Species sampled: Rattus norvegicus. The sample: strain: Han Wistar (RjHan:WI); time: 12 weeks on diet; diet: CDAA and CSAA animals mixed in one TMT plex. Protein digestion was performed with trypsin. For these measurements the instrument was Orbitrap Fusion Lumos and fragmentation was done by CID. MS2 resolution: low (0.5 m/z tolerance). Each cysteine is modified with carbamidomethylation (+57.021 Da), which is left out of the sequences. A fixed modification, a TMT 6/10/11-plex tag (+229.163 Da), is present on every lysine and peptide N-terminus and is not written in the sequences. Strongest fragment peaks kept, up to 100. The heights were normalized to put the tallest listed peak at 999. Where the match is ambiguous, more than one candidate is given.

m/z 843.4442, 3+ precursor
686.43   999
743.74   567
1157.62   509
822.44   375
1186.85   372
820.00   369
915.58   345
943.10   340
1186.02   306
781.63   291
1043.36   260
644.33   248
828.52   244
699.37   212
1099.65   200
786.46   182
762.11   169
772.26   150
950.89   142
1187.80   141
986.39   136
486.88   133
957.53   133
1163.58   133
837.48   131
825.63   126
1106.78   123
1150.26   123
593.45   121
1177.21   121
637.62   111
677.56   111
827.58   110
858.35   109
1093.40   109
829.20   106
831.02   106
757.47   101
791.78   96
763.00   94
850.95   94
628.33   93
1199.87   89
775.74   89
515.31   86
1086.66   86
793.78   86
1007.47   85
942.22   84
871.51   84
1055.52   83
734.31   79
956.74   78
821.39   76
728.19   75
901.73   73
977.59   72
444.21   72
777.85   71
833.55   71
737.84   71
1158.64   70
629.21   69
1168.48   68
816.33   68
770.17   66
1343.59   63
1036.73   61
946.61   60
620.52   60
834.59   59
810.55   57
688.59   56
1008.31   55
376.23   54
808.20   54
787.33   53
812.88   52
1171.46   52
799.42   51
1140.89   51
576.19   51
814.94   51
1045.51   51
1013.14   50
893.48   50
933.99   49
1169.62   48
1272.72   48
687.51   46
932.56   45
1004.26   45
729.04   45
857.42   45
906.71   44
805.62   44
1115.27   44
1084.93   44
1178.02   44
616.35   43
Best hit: TLAEINASRADAEEEAATRIPA, almost certain
Modified residues: only the fixed ones
Molecular formula: C103[13C]4H179N30[15N]O39
Monoisotopic mass: 2527.3081 Da
Mass error: +1.1 ppm
Share of listed intensity explained: 50%
Backbone bonds with an ion: 18 of 21
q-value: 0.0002
Taxon: Rattus norvegicus
Residues the ladder does not order: S8-R9, T18-R19, P21-A22
Annotated peaks: 628.33: y6, 699.37: y7, 828.52: y8, 957.53: y9, 1086.66: y10, 1157.62: y11, 1272.72: y12, 1343.59: y13, 793.78: y15^2+, 943.10: y18^2+, 1007.47: y19^2+, 1043.36: y20^2+, 1099.65: y21^2+, 444.21: b2, 515.31: b3, 644.33: b4, 757.47: b5, 871.51: b6, 593.45: b9^2+, 686.43: b11^2+, 786.46: b13^2+, 850.95: b14^2+, 915.58: b15^2+, 950.89: b16^2+, 986.39: b17^2+, 1115.27: b19^2+, 743.74: b19^3+, 781.63: b20^3+, 810.55: y8-18, 677.56: b11-18^2+, 837.48: p-18^3+, 1158.64: y11 isotope